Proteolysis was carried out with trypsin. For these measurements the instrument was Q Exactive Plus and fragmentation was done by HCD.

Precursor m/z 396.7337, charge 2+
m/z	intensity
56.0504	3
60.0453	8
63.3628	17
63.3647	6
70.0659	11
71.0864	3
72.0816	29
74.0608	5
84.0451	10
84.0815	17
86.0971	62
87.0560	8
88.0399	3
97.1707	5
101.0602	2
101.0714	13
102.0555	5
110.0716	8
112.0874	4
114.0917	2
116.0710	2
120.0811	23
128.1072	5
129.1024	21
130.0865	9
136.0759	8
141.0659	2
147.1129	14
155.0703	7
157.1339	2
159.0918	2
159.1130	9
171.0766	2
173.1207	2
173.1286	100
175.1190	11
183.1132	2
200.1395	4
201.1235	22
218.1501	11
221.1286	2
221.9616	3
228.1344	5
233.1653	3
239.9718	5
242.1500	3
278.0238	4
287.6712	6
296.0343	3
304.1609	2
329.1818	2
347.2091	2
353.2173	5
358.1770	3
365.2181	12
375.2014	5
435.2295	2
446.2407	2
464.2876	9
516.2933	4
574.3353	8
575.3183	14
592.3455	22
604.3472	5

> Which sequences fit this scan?
SLQVFAK (99%)

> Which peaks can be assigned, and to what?
173.1286 → a2
86.0971 → L/I immonium
72.0816 → V immonium
120.0811 → F immonium
592.3455 → y5
201.1235 → b2
129.1024 → y1-18
84.0815 → K-17 immonium
147.1129 → y1
575.3183 → b5
101.0714 → Q immonium
365.2181 → y3
218.1501 → y2
84.0451 → Q-17 immonium
464.2876 → y4
130.0865 → y1-17
60.0453 → a1
375.2014 → internal QVF
228.1344 → internal QV
353.2173 → y6^2
200.1395 → y2-18
242.1500 → internal LQ
183.1132 → b2-18
347.2091 → y3-18
446.2407 → internal QVFA
329.1818 → b3